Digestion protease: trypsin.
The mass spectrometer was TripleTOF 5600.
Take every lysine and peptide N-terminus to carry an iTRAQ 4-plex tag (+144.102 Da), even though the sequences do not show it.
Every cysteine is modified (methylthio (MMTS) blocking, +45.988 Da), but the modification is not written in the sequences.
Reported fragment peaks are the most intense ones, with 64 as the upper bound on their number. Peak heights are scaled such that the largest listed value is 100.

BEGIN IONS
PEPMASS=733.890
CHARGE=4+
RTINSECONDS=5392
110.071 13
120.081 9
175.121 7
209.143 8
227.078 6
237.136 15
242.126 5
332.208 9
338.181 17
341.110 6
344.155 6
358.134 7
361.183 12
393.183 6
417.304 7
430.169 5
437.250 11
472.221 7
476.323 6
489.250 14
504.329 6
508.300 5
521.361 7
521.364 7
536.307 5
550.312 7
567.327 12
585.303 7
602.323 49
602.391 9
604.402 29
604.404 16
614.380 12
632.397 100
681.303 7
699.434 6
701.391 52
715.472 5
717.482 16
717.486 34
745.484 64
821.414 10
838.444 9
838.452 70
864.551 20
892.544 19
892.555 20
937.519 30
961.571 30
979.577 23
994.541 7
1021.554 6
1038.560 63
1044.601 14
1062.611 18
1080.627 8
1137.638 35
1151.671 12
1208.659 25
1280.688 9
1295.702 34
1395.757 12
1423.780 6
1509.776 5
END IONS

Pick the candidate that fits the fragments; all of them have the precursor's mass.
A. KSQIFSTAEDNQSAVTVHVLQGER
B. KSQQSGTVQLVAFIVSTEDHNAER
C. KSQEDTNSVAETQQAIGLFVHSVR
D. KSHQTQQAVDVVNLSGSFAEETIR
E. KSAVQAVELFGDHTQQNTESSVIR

Answer: A, KSQIFSTAEDNQSAVTVHVLQGER. Series b and y, matched ions: 23 for A, 5 for B, 4 for C, 3 for D and 3 for E.

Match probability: 0.99
Assignments: {"175.121": "y_1", "361.183": "y_3", "489.250": "y_4", "602.323": "y_5", "701.391": "y_6", "838.452": "y_7", "937.519": "y_8", "1038.560": "y_9", "1137.638": "y_10", "1208.659": "y_11", "1295.702": "y_12", "1423.780": "y_13", "417.304": "b_1", "504.329": "b_2", "632.397": "b_3", "745.484": "b_4", "892.555": "b_5", "979.577": "b_6", "1080.627": "b_7", "1151.671": "b_8", "1280.688": "b_9", "1395.757": "b_10", "1509.776": "b_11", "344.155": "y_3-NH3", "472.221": "y_4-NH3", "585.303": "y_5-NH3", "821.414": "y_7-NH3", "1021.554": "y_9-NH3", "614.380": "b_3-H2O", "961.571": "b_6-H2O", "1062.611": "b_7-H2O", "567.327": "b_8-H2O(2+)", "604.402": "a_3", "717.486": "a_4", "864.551": "a_5", "237.136": "int(VH)", "338.181": "int(TVH)", "358.134": "int(DNQ)", "437.250": "int(VTVH)", "110.071": "Imm-H", "120.081": "Imm-F"}